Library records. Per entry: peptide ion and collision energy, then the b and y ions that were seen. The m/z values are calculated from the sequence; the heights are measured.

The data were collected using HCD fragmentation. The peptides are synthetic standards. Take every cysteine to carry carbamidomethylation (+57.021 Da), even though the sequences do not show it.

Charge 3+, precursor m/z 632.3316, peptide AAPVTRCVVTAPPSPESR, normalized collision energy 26
143.081 / 3 = b_2
175.119 / 2 = y_1
240.134 / 1 = b_3
262.151 / 3 = y_2
336.669 / 4 = y_6++
385.196 / 100 = y_7++
420.714 / 3 = y_8++
428.229 / 7 = b_8++
477.763 / 6 = b_9++
488.246 / 3 = y_4
528.287 / 13 = b_10++
563.805 / 5 = b_11++
575.278 / 2 = y_5
612.332 / 2 = b_12++
672.331 / 29 = y_6
756.382 / 2 = b_7
769.384 / 94 = y_7
778.896 / 5 = y_14++
828.430 / 4 = y_15++
840.421 / 9 = y_8
855.451 / 6 = b_8
876.957 / 19 = y_16++
941.469 / 17 = y_9
954.519 / 6 = b_9
1040.537 / 3 = y_10
1055.567 / 3 = b_10
1126.604 / 30 = b_11

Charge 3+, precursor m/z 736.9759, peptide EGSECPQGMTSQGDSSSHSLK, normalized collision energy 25
274.103 / 2 = b_3
347.229 / 2 = y_3
373.196 / 1 = y_7++
403.146 / 2 = b_4
459.220 / 2 = y_9++
523.249 / 2 = y_10++
563.177 / 4 = b_5
566.765 / 4 = y_11++
617.289 / 7 = y_12++
658.352 / 1 = y_6
682.809 / 2 = y_13++
711.320 / 15 = y_14++
745.384 / 4 = y_7
775.349 / 3 = y_15++
788.288 / 2 = b_7
823.876 / 100 = y_16++
845.309 / 2 = b_8
860.411 / 2 = y_8
903.891 / 22 = y_17++
917.432 / 10 = y_9
968.412 / 3 = y_18++
976.350 / 2 = b_9
1011.928 / 2 = y_19++
1045.491 / 2 = y_10
1132.523 / 4 = y_11
1233.571 / 3 = y_12
1421.633 / 2 = y_14

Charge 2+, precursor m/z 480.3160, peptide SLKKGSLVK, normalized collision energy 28
147.113 / 100 = y_1
201.123 / 20 = b_2
246.181 / 12 = y_2
380.258 / 71 = y_7++
436.800 / 13 = y_8++
503.319 / 33 = y_5
631.414 / 66 = y_6
714.451 / 20 = b_7
759.509 / 62 = y_7
813.519 / 49 = b_8

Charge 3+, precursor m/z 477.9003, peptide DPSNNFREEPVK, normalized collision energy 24
147.113 / 6 = y_1
213.087 / 11 = b_2
300.119 / 2 = b_3
343.234 / 6 = y_3
379.214 / 2 = y_6++
452.748 / 6 = y_7++
509.769 / 7 = y_8++
545.233 / 3 = b_9++
566.791 / 16 = y_9++
593.760 / 4 = b_10++
610.307 / 100 = y_10++
643.294 / 2 = b_11++
658.833 / 11 = y_11++